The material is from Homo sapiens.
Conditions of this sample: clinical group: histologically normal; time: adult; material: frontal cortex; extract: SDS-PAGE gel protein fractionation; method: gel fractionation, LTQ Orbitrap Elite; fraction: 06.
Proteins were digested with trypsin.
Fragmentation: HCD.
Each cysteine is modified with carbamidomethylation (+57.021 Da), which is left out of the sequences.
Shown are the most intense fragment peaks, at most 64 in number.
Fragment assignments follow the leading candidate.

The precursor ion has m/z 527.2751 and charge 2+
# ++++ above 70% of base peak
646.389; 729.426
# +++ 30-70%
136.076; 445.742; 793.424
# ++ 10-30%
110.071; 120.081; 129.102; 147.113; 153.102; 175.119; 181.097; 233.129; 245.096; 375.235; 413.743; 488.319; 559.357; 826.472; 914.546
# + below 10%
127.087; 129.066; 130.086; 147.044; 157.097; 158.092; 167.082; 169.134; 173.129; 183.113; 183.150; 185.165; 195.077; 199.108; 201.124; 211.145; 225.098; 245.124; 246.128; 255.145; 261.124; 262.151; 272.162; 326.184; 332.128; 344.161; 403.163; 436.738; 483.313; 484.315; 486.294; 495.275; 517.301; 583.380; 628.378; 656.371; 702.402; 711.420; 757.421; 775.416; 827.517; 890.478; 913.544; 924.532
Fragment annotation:
imm. Y 136.076
y1-NH3 158.092
int(LS-CO) 173.129
y1 175.119
int(LS-H2O) 183.113
int(LS) 201.124
a2 233.129
int(PM[+15.9949]) 245.096
y2-NH3 245.124
b2 261.124
y2 262.151
int(SAL) 272.162
int(PM[+15.9949]S) 332.128
b3-CH4SO 344.161
y3 375.235
int(PM[+15.9949]SA) 403.163
y8-CH4SO 2+ 413.743
y8-H2O 2+ 436.738
y8 2+ 445.742
y4 488.319
precursor-CH4SO 2+ 495.275
y5 559.357
y6-H2O 628.378
y6 646.389
y7-CH4SO 729.426
y7-H2O 775.416
y7 793.424
y8 890.478
Leading candidate: YPM[+15.9949]SALLSR
Confidence: high
Modifications: oxidation on M3 | Theoretical neutral mass: 1052.5325 Da | Error: +3.0 ppm | Intensity explained: 66% | Cleavages seen: 8 of 8 | From protein: Reticulon-3 (RTN3, O95197) | Taxon: Homo sapiens | Observed mass: 1052.536 Da